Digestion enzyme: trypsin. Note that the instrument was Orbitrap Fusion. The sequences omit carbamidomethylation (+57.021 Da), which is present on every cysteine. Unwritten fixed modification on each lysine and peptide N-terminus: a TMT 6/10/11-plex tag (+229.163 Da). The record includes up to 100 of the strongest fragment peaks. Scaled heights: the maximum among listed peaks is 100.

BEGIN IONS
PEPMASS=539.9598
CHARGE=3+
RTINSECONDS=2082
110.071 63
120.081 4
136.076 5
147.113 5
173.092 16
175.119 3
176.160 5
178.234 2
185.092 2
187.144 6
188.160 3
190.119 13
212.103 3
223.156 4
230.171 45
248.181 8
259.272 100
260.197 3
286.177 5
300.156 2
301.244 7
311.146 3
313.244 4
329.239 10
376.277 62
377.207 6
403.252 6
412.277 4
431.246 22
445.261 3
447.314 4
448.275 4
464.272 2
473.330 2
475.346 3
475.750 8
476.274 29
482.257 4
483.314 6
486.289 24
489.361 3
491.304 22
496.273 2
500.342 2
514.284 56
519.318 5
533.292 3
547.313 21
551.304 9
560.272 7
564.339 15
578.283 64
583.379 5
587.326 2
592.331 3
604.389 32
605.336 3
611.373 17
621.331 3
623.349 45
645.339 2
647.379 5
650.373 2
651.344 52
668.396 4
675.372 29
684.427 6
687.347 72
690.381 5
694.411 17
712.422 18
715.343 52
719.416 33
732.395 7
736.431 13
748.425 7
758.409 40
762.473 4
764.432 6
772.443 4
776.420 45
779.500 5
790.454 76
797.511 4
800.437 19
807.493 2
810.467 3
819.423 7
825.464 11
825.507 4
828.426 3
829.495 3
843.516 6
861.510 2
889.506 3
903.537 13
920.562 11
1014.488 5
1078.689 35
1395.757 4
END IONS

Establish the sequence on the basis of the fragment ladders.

Precursor: m/z 539.9598; charge: 3+; neutral mass: 1616.858 Da.

Reading from the C-terminal end, the y series starts at water plus a proton (19.018):
y1 376.277: +357.259 = K(+229.16)
y2 491.304: +115.027 = D
y3 604.389: +113.085 = L/I
y4 719.416: +115.027 = D
y5 790.454: +71.038 = A
y6 903.537: +113.083 = L/I
From the last y ion to the whole peptide (MH+): 714.33 = a gap of unknown composition

b series, read from the N-terminus, beginning at a proton (1.007):
b 431.246: +430.239 = a gap that could be N + S, after taking off the terminal +229.16
b 578.283: +147.037 = M(+15.99)
b 715.343: +137.060 = H
b 828.426: +113.083 = L/I
b 1014.488: +186.062 = a gap that could be W, or A + D, or E + G
Gap between the last b ion and the whole peptide (MH+, less water): 585.37 = a gap of unknown composition

So far the sequence reads [430.239]M[Oxidation]HLADLDK, with masses in place of the unread parts. Mass does not tell L from I, so L stands for either.

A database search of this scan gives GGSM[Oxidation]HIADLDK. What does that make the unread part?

[TMT6plex]-GGS accounts for the 430.239 gap (calc. 430.238).
Total: 1616.860 Da calculated, 1616.858 Da from the precursor.

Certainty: confident
Ion assignments: immonium H at 110.071 | intact tag at 230.171 | internal-IAD at 300.156 | y1 at 376.277 | a3 at 403.252 | b3 at 431.246 | y2 at 491.304 | b4-CH4SO at 514.284 | b4-H2O at 560.272 | b4 at 578.283 | y3 at 604.389 | b5-CH4SO at 651.344 | a5 at 687.347 | b5 at 715.343 | y4 at 719.416 | b6-CH4SO at 764.432 | y5-H2O at 772.443 | y5 at 790.454 | b6 at 828.426 | y6 at 903.537 | b8 at 1014.488